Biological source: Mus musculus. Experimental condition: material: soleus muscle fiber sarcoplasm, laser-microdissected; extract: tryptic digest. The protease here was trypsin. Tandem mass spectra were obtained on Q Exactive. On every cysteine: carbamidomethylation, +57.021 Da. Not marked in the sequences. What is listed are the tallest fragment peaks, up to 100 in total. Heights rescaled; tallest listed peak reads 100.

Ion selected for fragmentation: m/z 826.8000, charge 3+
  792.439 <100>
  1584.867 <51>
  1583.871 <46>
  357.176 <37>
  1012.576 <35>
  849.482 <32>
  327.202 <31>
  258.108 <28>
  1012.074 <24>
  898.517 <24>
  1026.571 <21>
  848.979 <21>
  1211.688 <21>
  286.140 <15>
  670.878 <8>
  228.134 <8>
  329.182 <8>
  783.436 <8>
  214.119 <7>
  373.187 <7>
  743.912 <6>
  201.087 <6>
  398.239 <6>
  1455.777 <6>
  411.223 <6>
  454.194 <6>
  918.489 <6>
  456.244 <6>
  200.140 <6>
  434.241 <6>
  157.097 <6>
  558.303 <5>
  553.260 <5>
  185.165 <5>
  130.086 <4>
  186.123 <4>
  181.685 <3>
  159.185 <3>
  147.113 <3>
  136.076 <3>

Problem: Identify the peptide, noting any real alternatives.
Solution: VGEAVNLVIPFQGKPRPELTWK
Probability: 99%

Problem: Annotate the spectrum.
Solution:
m/z 147.113: y(1)
m/z 434.241: y(3)
m/z 1026.571: y(8)
m/z 1211.688: y(10)
m/z 743.912: y(12)(2+)
m/z 1583.871: y(13)
m/z 792.439: y(13)(2+)
m/z 848.979: y(14)(2+)
m/z 898.517: y(15)(2+)
m/z 1012.074: y(17)(2+)
m/z 157.097: b(2)
m/z 286.140: b(3)
m/z 357.176: b(4)
m/z 456.244: b(5)
m/z 130.086: y(1)-NH3
m/z 783.436: y(13)-H2O(2+)
m/z 553.260: b(6)-NH3
m/z 329.182: a(4)
m/z 186.123: int. GK
m/z 200.140: int. NL-CO
m/z 201.087: int. EA
m/z 214.119: int. VN
m/z 228.134: int. NL
m/z 258.108: int. GEA
m/z 327.202: int. VNL
m/z 373.187: int. PFQ
m/z 398.239: int. AVNL
m/z 558.303: int. PFQGK
m/z 849.482: y(14)(2+) M+1
m/z 1012.576: y(17)(2+) M+1
m/z 1584.867: y(13) M+1

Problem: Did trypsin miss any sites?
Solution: Zero.

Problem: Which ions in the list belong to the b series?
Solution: b2, b3, b4 and b5.

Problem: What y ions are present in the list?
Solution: y1, y3, y8, y10, y12, y13, y14, y15 and y17.